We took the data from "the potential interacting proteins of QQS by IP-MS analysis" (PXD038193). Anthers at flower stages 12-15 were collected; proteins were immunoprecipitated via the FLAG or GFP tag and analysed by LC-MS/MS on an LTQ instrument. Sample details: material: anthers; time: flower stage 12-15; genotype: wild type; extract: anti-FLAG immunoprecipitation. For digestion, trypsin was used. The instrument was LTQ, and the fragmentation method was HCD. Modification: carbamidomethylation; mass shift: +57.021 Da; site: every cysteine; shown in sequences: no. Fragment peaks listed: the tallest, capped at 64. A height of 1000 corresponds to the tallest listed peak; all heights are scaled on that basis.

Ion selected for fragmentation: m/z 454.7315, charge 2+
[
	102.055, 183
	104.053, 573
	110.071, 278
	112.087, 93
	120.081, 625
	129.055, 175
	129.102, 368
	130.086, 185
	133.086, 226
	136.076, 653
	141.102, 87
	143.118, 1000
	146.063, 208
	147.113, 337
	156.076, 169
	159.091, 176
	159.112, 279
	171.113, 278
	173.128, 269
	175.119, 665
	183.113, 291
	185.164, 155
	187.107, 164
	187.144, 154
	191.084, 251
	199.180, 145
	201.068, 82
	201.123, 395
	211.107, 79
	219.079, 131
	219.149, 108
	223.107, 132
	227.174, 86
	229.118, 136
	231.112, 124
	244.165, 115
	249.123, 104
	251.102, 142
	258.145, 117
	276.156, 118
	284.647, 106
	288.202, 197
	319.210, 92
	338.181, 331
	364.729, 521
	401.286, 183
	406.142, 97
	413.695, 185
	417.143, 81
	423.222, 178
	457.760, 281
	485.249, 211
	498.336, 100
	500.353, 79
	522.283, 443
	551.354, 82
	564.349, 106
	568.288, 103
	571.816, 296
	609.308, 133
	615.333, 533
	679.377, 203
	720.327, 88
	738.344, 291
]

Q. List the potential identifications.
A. AVEWFEK, probability 98%

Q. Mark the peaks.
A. imm(E) at 102.055, imm(F) at 120.081, y1-H2O at 129.102, y1-NH3 at 130.086, a2 at 143.118, y1 at 147.113, imm(W) at 159.091, b2 at 171.113, y2-H2O at 258.145, y2 at 276.156, y3 at 423.222, y4 at 609.308, y5 at 738.344

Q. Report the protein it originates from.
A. Pentatricopeptide repeat-containing protein At4g16390, chloroplastic (P67, Q8GWE0), residues 229 to 235 (shared; other genes: 2).

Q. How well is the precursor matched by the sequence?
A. Calculation gives m/z 454.7293, hence an error of +4.9 ppm.

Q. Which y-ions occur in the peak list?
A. y1, y2, y3, y4 and y5.